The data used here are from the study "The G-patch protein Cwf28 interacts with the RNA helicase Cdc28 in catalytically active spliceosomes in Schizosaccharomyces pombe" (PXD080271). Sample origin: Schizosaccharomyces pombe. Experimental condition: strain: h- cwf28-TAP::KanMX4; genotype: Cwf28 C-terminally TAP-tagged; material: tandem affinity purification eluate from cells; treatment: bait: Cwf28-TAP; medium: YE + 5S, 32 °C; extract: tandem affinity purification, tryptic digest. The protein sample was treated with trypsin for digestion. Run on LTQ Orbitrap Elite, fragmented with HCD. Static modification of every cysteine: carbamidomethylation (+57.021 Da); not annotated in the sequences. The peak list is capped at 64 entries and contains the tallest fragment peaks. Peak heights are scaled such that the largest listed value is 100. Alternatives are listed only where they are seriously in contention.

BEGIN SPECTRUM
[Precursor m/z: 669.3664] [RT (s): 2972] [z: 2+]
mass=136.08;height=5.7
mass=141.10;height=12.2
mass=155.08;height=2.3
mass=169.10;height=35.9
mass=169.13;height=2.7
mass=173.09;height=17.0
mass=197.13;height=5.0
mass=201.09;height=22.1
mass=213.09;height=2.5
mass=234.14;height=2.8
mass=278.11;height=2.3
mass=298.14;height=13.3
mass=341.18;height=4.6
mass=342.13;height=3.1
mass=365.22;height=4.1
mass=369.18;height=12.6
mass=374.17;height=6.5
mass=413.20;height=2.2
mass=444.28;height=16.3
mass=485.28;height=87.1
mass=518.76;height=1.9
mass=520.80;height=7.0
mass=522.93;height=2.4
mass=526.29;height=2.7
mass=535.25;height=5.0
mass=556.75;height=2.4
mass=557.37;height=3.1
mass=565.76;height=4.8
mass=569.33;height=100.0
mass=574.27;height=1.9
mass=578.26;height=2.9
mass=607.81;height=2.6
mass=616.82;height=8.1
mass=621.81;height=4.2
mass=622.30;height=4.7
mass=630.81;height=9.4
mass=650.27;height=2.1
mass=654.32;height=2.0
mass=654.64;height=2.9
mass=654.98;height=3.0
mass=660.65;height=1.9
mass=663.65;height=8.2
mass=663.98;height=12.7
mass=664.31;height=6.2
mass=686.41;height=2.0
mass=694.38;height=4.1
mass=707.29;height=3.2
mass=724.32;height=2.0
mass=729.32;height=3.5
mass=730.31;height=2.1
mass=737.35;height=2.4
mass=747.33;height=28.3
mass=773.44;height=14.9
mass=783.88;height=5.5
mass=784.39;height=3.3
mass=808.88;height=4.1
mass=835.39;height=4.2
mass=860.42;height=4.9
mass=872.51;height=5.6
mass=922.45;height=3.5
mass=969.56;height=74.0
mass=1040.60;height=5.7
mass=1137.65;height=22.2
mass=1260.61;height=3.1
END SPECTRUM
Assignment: AEPAPVSEIPLSK - 99%
Mods: none; Precursor mass error: -4.2 ppm; Explained intensity: 72%; Bonds covered: 9 of 12; Protein match: Pre-mRNA-splicing factor brr2 (brr2, Q9UT24); Observed mass: 1336.718 Da
Assignments: y11++ at 569.33 | y9++ at 485.28 | y9 at 969.56 | internal PA at 169.10 | y11 at 1137.65 | b2 at 201.09 | a2 at 173.09 | y4 at 444.28 | y7 at 773.44 | b3 at 298.14 | b4 at 369.18 | internal PA-CO at 141.10 | y10++ at 520.80 | y10 at 1040.60 | y8 at 872.51 | internal PV at 197.13 | a4 at 341.18 | internal PAPV at 365.22 | y5 at 557.37 | y2 at 234.14 | internal PV-CO at 169.13 | internal PVSEI at 526.29 | internal PVSE at 413.20 | y6 at 686.41